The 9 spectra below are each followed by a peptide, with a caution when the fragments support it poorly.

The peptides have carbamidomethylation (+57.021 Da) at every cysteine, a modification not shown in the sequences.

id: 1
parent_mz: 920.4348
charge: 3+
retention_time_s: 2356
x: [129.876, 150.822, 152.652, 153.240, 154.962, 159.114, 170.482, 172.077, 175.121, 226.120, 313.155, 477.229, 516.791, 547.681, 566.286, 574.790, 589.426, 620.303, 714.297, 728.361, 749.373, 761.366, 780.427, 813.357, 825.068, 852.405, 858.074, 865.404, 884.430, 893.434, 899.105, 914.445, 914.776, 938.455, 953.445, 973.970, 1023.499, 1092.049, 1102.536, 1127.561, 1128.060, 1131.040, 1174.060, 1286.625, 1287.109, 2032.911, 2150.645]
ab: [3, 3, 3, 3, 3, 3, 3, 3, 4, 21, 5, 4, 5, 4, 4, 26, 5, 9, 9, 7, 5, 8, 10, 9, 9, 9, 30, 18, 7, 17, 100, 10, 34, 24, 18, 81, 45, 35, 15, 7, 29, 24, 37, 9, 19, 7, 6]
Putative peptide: ATDAM[Oxidation]AHVAGFTVAHDVSARDWQMR
Conf.: 90%
Other candidates: nothing close
Backbone bonds with an ion: 8 of 24; Order taken from the database: A1-M5, G10-D16, V17-D21, W22-M24
Fragment ions: y1 = 175.121; y4 = 620.303; y9 2+ = 574.790; y16 2+ = 938.455; y17 2+ = 973.970; y18 2+ = 1023.499; y19 2+ = 1092.049; y20 2+ = 1127.561; b7 = 714.297; b8 = 813.357; y9-NH3 2+ = 566.286; p-CH4SO 3+ = 899.105; p-H2O 3+ = 914.445; p-NH3 3+ = 914.776

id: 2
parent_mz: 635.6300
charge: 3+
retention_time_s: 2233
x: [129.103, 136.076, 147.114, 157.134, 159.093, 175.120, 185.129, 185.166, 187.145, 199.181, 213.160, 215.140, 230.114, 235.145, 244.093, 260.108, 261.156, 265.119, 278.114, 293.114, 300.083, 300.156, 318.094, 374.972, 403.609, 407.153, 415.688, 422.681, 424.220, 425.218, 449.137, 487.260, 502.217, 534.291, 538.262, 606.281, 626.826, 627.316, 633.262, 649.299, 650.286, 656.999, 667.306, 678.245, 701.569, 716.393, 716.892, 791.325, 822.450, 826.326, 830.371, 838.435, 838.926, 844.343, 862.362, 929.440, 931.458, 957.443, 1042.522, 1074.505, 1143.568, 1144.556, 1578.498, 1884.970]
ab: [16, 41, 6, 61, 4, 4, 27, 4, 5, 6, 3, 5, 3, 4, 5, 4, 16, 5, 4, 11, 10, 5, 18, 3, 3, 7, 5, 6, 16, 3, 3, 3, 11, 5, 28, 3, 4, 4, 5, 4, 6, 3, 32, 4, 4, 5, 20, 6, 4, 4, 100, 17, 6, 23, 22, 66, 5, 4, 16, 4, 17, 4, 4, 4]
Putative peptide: ALDSDMQTLVYENYNK at M+1
Conf.: 90%
Other candidates: nothing close
Backbone bonds with an ion: 13 of 15; Order taken from the database: A1-L2, S4-D5
Fragment ions: y1 = 147.114; y2 = 261.156; y3 = 424.220; y4 = 538.262; y5 = 667.306; y6 = 830.371; y6 2+ = 415.688; y7 = 929.440; y8 = 1042.522; y9 = 1143.568; b2 = 185.129; b3 = 300.156; b5 = 502.217; b6 = 633.262; b8 = 862.362; y1-H2O = 129.103; y5-H2O = 649.299; y10-H2O 2+ = 627.316; b9-H2O = 957.443; a2 = 157.134; int LV-CO = 185.166; int TL-CO = 187.145; int LV = 213.160; int TL = 215.140; int QT = 230.114; int EN = 244.093; int MQ = 260.108; int YE-CO = 265.119; int NY = 278.114; int YE = 293.114; int DSD-H2O = 300.083; int DSD = 318.094; int DSDM = 449.137; imm(Y) = 136.076

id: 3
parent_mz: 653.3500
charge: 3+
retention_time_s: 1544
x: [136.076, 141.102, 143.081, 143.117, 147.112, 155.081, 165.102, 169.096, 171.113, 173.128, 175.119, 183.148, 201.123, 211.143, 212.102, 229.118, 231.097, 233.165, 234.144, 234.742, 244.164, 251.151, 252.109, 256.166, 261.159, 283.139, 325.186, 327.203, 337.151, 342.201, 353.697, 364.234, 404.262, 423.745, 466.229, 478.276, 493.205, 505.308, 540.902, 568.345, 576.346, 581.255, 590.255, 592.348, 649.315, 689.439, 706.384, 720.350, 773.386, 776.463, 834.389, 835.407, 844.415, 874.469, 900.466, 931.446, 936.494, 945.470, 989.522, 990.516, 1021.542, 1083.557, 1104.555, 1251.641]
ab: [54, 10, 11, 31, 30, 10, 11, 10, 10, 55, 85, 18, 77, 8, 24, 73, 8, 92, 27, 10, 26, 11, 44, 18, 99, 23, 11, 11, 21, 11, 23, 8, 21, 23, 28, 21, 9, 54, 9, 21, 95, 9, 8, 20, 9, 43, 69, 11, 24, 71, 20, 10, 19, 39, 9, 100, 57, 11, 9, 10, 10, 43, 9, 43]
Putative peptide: VELLHNPAFCSLATTKR at M+1
Conf.: 90%
Other candidates: nothing close
Backbone bonds with an ion: 12 of 16; Order taken from the database: V1-E2, L4-H5, P7-A8, T15-K16
Fragment ions: y1 = 175.119; y3 = 404.262; y4 = 505.308; y5 = 576.346; y6 = 689.439; y7 = 776.463; y8 = 936.494; y9 = 1083.557; y11 = 1251.641; b2 = 229.118; b3 = 342.201; b5 = 592.348; b6 = 706.384; b6 2+ = 353.697; b8 = 874.469; b9 = 1021.542; a2 = 201.123; int PA-CO = 141.102; int PA = 169.096; int NP = 212.102; int LH = 251.151; int HN = 252.109; int NPA = 283.139; int LLH = 364.234; int LLHN = 478.276

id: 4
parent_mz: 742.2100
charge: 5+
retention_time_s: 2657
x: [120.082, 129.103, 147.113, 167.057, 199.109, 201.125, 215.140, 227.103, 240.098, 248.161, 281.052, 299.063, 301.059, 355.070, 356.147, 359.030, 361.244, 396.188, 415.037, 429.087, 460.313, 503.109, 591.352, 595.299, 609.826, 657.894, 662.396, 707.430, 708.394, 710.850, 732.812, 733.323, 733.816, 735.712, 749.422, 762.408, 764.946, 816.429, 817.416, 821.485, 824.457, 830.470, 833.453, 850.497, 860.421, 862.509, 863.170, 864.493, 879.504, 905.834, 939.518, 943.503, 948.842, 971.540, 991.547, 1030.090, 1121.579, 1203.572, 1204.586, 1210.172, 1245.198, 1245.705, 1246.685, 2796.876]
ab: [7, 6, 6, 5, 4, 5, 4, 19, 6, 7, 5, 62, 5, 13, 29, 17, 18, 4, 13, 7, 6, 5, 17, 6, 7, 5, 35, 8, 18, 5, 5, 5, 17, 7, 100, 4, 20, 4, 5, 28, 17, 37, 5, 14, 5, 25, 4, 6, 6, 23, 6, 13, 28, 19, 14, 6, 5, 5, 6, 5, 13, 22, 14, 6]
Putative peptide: VVEKKTKPYIQVDIGGGQTKTFAPEEISAMVLTK at M+1
Conf.: 60%
Other candidates: VVEKKTKPYIQVDIGGGQ[Deamidated]TKTFAPEEISAMVLTK (30%)
Fragment ions, assuming the first: y1 = 147.113; y2 = 248.161; y3 = 361.244; y4 = 460.313; y5 = 591.352; y6 = 662.396; y7 = 749.422; y8 = 862.509; y9 = 991.547; b11 2+ = 657.894; b12 2+ = 707.430; b13 2+ = 764.946; b14 2+ = 821.485; b23 2+ = 1245.198; b23 3+ = 830.470; b25 3+ = 905.834; b26 3+ = 948.842; y1-H2O = 129.103; int PE-CO = 199.109; int IS = 201.125; int LT = 215.140; int PE = 227.103; int PEE = 356.147; imm(F) = 120.082; b23 2+ 13C = 1245.705

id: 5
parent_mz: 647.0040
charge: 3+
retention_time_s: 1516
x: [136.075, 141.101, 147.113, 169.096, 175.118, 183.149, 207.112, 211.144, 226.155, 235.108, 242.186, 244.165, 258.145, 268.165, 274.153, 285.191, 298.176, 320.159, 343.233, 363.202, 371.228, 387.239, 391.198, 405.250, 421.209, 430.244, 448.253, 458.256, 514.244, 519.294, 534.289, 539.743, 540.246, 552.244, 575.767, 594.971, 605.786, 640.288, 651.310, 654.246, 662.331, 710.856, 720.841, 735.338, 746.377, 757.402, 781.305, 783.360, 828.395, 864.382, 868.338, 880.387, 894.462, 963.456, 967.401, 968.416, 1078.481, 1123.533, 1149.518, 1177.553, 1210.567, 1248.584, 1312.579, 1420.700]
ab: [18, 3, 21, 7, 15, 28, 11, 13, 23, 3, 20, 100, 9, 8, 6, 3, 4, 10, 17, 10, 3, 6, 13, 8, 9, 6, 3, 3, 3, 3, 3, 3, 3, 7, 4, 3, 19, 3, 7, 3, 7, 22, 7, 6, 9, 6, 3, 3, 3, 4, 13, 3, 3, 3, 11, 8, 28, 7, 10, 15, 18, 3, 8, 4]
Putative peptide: [Carbamyl]-IKYAPISGGDHAEVDVPK
Conf.: 99%
Other candidates: nothing close
Backbone bonds with an ion: 13 of 17; Order taken from the database: G8-D10, A12-V14
Fragment ions: y1 = 147.113; y2 = 244.165; y3 = 343.233; y4 = 458.256; y7 = 757.402; y8 = 894.462; y11 = 1123.533; y12 = 1210.567; y12 2+ = 605.786; y13 2+ = 662.331; y14 = 1420.700; y14 2+ = 710.856; y15 2+ = 746.377; y17 3+ = 594.971; b2 = 285.191; b3 = 448.253; b4 = 519.294; y2-H2O = 226.155; b2-NH3 = 268.165; b3-H2O = 430.244; int AP-CO = 141.101; int AP = 169.096; int PI-CO = 183.149; int YA-CO = 207.112; int PI = 211.144; int YA = 235.108; int ISG = 258.145; int PIS = 298.176; int KYA = 363.202; imm(Y) = 136.075

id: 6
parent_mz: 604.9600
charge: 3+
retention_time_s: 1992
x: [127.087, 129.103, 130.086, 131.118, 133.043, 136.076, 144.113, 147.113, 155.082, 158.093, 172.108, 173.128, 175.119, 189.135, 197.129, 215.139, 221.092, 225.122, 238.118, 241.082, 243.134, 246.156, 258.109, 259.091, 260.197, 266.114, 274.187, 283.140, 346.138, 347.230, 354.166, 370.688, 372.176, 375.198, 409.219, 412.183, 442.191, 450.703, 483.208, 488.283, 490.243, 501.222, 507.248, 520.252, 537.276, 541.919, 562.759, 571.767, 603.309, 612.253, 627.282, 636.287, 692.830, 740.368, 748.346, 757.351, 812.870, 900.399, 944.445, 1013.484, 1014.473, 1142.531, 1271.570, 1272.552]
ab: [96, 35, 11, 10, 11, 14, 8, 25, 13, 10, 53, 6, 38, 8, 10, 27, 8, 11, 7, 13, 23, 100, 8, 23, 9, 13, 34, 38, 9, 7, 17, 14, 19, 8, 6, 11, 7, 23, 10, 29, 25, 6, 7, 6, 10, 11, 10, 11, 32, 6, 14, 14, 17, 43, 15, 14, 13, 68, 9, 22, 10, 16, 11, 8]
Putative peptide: [Carbamyl]-KQELEEICHDLEAR
Conf.: 90%
Other candidates: nothing close
Backbone bonds with an ion: 13 of 13; Order taken from the database: none
Fragment ions: y1 = 175.119; y2 = 246.156; y3 = 375.198; y4 = 488.283; y5 = 603.309; y6 = 740.368; y6 2+ = 370.688; y7 = 900.399; y7 2+ = 450.703; y8 = 1013.484; y8 2+ = 507.248; y9 = 1142.531; y9 2+ = 571.767; y10 = 1271.570; y10 2+ = 636.287; y11 2+ = 692.830; y12 2+ = 757.351; b1 = 172.108; y1-NH3 = 158.093; y7-NH3 2+ = 442.191; y9-H2O 2+ = 562.759; y10-H2O 2+ = 627.282; y12-H2O 2+ = 748.346; y13-NH3 2+ = 812.870; b2-NH3 = 283.140; b3-NH3 = 412.183; a1 = 144.113; int EL-CO = 215.139; int EL-H2O = 225.122; int EE-H2O = 241.082; int EL = 243.134; int QE = 258.109; int EE = 259.091; int ELE-H2O = 354.166; int ELE = 372.176; int ELEE = 501.222; imm(C(cam)) = 133.043

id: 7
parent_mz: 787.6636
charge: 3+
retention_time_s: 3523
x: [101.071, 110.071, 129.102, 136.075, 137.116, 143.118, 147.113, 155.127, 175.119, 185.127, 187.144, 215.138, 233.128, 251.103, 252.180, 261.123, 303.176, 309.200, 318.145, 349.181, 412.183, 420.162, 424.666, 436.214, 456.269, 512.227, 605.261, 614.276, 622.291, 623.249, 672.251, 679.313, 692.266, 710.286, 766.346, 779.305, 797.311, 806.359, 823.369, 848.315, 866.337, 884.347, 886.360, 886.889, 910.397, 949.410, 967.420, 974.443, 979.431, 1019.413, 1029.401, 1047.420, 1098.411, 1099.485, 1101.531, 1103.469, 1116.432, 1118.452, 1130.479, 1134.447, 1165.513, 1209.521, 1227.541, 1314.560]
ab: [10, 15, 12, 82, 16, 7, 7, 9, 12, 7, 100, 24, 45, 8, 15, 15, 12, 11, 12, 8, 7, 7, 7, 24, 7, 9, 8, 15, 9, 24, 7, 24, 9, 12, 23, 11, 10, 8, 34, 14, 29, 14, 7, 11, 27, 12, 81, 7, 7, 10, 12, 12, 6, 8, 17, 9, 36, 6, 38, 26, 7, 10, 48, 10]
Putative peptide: [Acetyl]-HGSGSGQSSSYGPYGSGSGWSSSR
Conf.: 99%
Other candidates: nothing close
Backbone bonds with an ion: 12 of 23; Order taken from the database: H1-S3, G4-G12
Fragment ions: y1 = 175.119; y3 = 349.181; y4 = 436.214; y5 = 622.291; y6 = 679.313; y7 = 766.346; y8 = 823.369; y8 2+ = 412.183; y9 = 910.397; y10 = 967.420; y11 = 1130.479; y12 = 1227.541; y12 2+ = 614.276; y21 2+ = 1019.413; b12 = 1134.447; y5-NH3 = 605.261; y10-H2O = 949.410; y12-H2O = 1209.521; b12-H2O = 1116.432; int PY-CO = 233.128; int SY = 251.103; int PY = 261.123; int YGP = 318.145; imm(Q) = 101.071; imm(H) = 110.071; imm(Y) = 136.075

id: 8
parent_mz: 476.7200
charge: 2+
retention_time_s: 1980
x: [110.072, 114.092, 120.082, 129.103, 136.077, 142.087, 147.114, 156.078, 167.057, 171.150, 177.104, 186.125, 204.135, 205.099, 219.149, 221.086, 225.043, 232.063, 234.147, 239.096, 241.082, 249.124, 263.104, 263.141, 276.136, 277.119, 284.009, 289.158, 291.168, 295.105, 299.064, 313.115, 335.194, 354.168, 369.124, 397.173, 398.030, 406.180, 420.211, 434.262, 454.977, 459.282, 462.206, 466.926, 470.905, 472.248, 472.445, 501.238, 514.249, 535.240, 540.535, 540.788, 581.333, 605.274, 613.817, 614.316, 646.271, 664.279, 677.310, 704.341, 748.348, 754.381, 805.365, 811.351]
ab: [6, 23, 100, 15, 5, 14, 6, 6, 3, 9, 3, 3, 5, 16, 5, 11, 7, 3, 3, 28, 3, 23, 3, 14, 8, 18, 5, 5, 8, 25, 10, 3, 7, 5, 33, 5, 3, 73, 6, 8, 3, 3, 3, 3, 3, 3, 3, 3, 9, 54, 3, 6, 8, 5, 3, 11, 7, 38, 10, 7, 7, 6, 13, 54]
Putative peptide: [Acetyl]-VFEDESGK
Conf.: 99%
Other candidates: nothing close
Backbone bonds with an ion: 7 of 7; Order taken from the database: none
Fragment ions: y1 = 147.114; y2 = 204.135; y3 = 291.168; y4 = 420.211; y5 = 535.240; y6 = 664.279; y7 = 811.351; y7 2+ = 406.180; b1 = 142.087; b2 = 289.158; y1-H2O = 129.103; y2-H2O = 186.125; y6-H2O = 646.271; y7-H2O 2+ = 397.173; a1 = 114.092; int FE-CO = 249.124; int FE = 277.119; imm(F) = 120.082

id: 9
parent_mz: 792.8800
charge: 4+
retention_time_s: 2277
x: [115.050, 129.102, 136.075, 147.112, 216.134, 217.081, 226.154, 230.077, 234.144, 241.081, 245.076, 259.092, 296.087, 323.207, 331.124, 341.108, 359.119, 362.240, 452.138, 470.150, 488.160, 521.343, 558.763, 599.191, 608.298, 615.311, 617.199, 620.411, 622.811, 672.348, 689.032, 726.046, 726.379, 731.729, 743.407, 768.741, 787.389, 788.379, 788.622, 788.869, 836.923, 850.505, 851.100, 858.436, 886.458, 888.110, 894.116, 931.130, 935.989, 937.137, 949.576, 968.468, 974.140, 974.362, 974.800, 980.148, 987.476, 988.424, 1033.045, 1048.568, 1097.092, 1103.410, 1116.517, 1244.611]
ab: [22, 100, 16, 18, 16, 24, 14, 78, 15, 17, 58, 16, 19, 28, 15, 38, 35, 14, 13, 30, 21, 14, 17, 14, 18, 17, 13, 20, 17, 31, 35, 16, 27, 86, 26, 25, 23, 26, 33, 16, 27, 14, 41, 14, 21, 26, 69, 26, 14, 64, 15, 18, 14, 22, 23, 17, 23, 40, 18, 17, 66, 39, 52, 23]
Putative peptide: GGDEEENDEPPKVVVTEVKEEDAFYSKK at M+1
Conf.: 90%
Other candidates: nothing close
Backbone bonds with an ion: 19 of 27; Order taken from the database: N7-E9, P11-K12, T16-E17, A23-Y25, S26-K27
Fragment ions: y1 = 147.112; y3 = 362.240; y6 = 743.407; y7 = 858.436; y8 = 987.476; y9 = 1116.517; y9 2+ = 558.763; y10 = 1244.611; y10 2+ = 622.811; y11 2+ = 672.348; y13 2+ = 787.389; y14 2+ = 836.923; y15 2+ = 886.458; y16 2+ = 935.989; y18 2+ = 1048.568; y19 2+ = 1097.092; y19 3+ = 731.729; y22 3+ = 851.100; y23 3+ = 894.116; y24 3+ = 937.137; y25 3+ = 980.148; b2 = 115.050; b3 = 230.077; b4 = 359.119; b5 = 488.160; b6 = 617.199; y1-H2O = 129.102; y6-NH3 = 726.379; b4-H2O = 341.108; b5-H2O = 470.150; b6-H2O = 599.191; a4 = 331.124; int SK = 216.134; int DE-CO = 217.081; int PK = 226.154; int EE-H2O = 241.081; int DE = 245.076; int EE = 259.092; int PPK = 323.207; int PPKVV = 521.343; int PPKVVV = 620.411; imm(Y) = 136.075

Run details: The material is from Homo sapiens. Protease: trypsin. Ions fragmented via HCD.